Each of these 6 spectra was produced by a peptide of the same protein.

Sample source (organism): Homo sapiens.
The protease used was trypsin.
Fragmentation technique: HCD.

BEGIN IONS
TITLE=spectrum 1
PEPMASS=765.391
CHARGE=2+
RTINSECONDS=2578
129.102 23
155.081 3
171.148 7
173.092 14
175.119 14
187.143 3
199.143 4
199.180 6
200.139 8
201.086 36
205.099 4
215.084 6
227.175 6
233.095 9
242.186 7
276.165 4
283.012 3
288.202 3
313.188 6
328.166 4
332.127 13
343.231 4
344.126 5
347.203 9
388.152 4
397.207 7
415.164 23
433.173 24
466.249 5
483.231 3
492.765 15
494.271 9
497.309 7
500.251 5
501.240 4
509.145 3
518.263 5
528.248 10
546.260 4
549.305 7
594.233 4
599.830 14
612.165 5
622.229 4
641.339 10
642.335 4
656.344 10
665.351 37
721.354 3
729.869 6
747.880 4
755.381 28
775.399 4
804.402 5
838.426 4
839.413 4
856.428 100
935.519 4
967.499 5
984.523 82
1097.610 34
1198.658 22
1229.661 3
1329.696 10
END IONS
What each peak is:
173.092 a2
175.119 y1
201.086 b2
205.099 int MT-CO
215.084 int MT-H2O
233.095 int MT
242.186 int LK
276.165 y2
332.127 b3
343.231 int TLK
347.203 y3
415.164 b4-H2O
433.173 b4
492.765 y8++
494.271 y4
518.263 a5
528.248 b5-H2O
546.260 b5
549.305 y9++
599.830 y10++
641.339 y5
656.344 b6-H2O
665.351 y11++
721.354 y12-NH3++
729.869 y12++
755.381 y6
775.399 b7
856.428 y7
967.499 y8-NH3
984.523 y8
1097.610 y9
1198.658 y10
1329.696 y11
Candidate: AEMTLKTNFFATR
Conf.: secure, 99%
Runners-up: none close

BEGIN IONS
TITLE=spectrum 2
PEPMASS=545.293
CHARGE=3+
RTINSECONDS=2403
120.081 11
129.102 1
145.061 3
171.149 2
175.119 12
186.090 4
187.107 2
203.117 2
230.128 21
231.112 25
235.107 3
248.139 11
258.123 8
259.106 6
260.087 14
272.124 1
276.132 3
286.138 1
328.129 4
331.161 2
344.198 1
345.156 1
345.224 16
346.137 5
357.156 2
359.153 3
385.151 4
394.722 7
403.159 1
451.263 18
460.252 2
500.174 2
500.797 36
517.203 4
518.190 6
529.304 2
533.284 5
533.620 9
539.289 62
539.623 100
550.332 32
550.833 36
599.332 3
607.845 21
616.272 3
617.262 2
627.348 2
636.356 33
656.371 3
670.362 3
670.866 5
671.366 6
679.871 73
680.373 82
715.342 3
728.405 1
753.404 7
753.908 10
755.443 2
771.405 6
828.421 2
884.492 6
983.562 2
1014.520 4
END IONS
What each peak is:
120.081 immonium F
145.061 int SG
175.119 y1
235.107 int FS
248.139 a2
258.123 b2-H2O
259.106 b2-NH3
260.087 int SGD
272.124 int GDV
276.132 b2
286.138 int DVA
344.198 y6++
345.156 b3-H2O
345.224 y3
346.137 b3-NH3
359.153 int SGDV
394.722 y7++
403.159 b4-NH3
451.263 y8++
460.252 y4
500.797 y9++
517.203 b5-H2O
518.190 b5-NH3
539.289 prec-H2O+++
539.623 prec-H2O+++ iso1
550.332 y10++
550.833 y10++ iso1
607.845 y11++
616.272 b6-H2O
627.348 y12-H2O++
636.356 y12++
670.362 y6-NH3
670.866 y13-H2O++
671.366 y13-H2O++ iso1
679.871 y13++
680.373 y13++ iso1
715.342 b7-H2O
753.404 y14++
753.908 y14++ iso1
771.405 y7-NH3
828.421 b8-H2O
884.492 y8-NH3
983.562 y9-NH3
Candidate: QFSGDVVLTARDVAR
Conf.: secure, 99%
Runners-up: none close

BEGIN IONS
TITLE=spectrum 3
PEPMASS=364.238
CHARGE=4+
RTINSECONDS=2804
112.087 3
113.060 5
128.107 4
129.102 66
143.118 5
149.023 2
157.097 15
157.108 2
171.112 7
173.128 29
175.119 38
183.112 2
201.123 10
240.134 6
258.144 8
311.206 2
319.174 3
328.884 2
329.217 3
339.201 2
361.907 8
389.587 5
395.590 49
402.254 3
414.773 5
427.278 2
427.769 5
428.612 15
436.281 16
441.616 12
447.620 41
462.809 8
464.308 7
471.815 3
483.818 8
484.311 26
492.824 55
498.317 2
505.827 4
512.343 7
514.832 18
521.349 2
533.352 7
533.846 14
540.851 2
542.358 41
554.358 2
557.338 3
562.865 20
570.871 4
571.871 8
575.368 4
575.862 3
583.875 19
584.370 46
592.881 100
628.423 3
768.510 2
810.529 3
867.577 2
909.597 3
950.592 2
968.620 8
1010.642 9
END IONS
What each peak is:
112.087 immonium R-NH3
129.102 int GV-CO
143.118 a2
157.097 int GV
157.108 y1-H2O
171.112 b2
173.128 int VT-CO
175.119 y1
183.112 int VT-H2O
201.123 int VT
240.134 int GVT-H2O
258.144 int GVT
328.884 y8+++
329.217 y8+++ iso1
361.907 y9+++
395.590 y10+++
402.254 y3
427.278 b12+++
427.769 y7-NH3++
428.612 y11+++
436.281 y7++
447.620 y12+++
483.818 y8-H2O++
484.311 y8-NH3++
492.824 y8++
498.317 y4-NH3
533.352 y9-H2O++
533.846 y9-NH3++
542.358 y9++
583.875 y10-H2O++
584.370 y10-NH3++
592.881 y10++
628.423 y5
Candidate: LGVTVLSRILARR
Conf.: secure, 99%
Runners-up: none close

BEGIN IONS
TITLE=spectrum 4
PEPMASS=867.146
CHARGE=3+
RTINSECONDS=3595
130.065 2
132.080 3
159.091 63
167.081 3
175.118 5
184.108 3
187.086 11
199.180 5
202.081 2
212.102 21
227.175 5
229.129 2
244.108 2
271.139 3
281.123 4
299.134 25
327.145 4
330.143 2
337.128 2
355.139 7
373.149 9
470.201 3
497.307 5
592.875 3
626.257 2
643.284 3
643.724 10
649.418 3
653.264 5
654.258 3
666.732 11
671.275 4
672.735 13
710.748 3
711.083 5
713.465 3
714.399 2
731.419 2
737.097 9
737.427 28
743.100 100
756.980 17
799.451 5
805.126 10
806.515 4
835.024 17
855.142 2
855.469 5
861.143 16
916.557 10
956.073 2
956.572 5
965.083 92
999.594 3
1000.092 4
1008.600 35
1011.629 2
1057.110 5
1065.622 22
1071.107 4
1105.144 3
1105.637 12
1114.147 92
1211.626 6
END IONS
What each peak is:
159.091 immonium W
175.118 y1
184.108 int PN-CO
199.180 int IL-CO
202.081 int NS
212.102 int PN
227.175 int IL
229.129 y2-NH3
244.108 int GW
281.123 int PNS-H2O
299.134 int PNS
355.139 b3-H2O
373.149 b3
470.201 b4
592.875 y11++
643.284 a6
649.418 y12++
653.264 b6-H2O
671.275 b6
713.465 y13++
743.100 y21+++
756.980 y14++
805.126 y22+++
806.515 y15++
835.024 y16++
861.143 prec-H2O+++
916.557 y17++
956.073 y18-H2O++
956.572 y18-NH3++
965.083 y18++
999.594 y19-H2O++
1000.092 y19-NH3++
1008.600 y19++
1011.629 y9-NH3
1057.110 y20-NH3++
1065.622 y20++
1105.144 y21-H2O++
1105.637 y21-NH3++
1114.147 y21++
Candidate: EGWPNSPYGVSKLGVTVLSRILAR
Conf.: secure, 99%
Runners-up: none close

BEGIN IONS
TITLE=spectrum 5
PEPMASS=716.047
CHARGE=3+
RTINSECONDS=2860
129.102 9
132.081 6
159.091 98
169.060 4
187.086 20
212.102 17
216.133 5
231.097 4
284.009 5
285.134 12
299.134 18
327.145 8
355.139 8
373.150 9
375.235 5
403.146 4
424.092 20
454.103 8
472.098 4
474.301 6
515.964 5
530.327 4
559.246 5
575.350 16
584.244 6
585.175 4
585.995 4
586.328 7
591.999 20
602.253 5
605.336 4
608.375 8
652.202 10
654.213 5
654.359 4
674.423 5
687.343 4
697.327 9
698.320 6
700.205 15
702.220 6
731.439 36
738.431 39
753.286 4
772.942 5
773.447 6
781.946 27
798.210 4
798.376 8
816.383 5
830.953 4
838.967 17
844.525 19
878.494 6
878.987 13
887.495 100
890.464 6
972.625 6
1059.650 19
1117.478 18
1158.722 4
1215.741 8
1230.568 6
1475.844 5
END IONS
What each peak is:
159.091 immonium W
169.060 b2-H2O
212.102 int PN
216.133 int SK
299.134 int PNS
355.139 b3-H2O
373.150 b3
375.235 y3
474.301 y4
530.327 y10++
559.246 int PNSPY
575.350 y5
584.244 b5
591.999 y17+++
608.375 y12++
674.423 y6
731.439 y7
738.431 y14++
772.942 y15-H2O++
773.447 y15-H2O++ iso1
781.946 y15++
838.967 y16++
844.525 y8
878.494 y17-H2O++
878.987 y17-NH3++
887.495 y17++
972.625 y9
1059.650 y10
1158.722 y11
1215.741 y12
1475.844 y14
Candidate: EGWPNSPYGVSKLGVTVLSR
Conf.: secure, 99%
Runners-up: none close

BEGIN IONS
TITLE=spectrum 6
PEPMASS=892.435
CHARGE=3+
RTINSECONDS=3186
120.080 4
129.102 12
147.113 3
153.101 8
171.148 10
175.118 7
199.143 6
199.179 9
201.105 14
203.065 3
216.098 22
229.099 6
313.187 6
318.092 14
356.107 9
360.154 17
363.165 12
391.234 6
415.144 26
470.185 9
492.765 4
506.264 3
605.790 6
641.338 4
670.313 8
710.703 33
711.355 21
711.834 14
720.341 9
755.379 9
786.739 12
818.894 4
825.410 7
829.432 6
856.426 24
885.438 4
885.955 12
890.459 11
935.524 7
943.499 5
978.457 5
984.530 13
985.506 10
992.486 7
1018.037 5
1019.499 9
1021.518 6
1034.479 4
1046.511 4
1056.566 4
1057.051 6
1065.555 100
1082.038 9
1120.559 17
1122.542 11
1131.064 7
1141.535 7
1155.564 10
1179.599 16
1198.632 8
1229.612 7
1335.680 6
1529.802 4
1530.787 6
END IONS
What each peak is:
120.080 immonium F
175.118 y1
203.065 b2
318.092 b3
360.154 int PFD
363.165 int TNF
415.144 b4
492.765 y8++
641.338 y5
755.379 y6
786.739 y20+++
829.432 y14++
856.426 y7
943.499 y16++
984.530 y8
1057.051 y18-NH3++
1065.555 y18++
1122.542 y19-NH3++
1131.064 y19++
1179.599 y20++
Candidate: SDDPMPFDIKAEMTLKTNFFATR
Conf.: secure, 99%
Runners-up: none close

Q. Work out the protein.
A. Carbonyl reductase [NADPH] 3 (CBR3, O75828).

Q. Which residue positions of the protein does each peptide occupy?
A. QFSGDVVLTARDVAR (28-42), SDDPMPFDIKAEMTLKTNFFATR (97-119), AEMTLKTNFFATR (107-119), EGWPNSPYGVSKLGVTVLSR (187-206), EGWPNSPYGVSKLGVTVLSRILAR (187-210), LGVTVLSRILARR (199-211).

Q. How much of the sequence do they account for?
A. The coverage comes to 63 of 277 residues, or 23%.